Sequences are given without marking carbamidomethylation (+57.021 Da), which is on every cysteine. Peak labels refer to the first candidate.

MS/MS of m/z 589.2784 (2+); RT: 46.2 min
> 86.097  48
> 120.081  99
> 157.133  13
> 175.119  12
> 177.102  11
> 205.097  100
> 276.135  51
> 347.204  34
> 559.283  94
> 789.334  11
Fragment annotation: 86.097 immonium L/I; 120.081 immonium F; 175.119 y1; 177.102 a2; 205.097 b2; 276.135 b3; 347.204 y3; 559.283 y5; 789.334 y7
Hits:
#1 FGAIDDPDTAR [0.99]
Formula: C50H76N14O19 | Calculated monoisotopic mass: 1176.5411 Da | Explained intensity: 97% | Order not shown by the fragments: F1-G2, P7-D8, T9-A10

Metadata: Source species: Microbacterium sp. LEw-1055. Sample details: strain: Viu22. Peptides were produced with trypsin as the protease. Instrument | Q Exactive HF.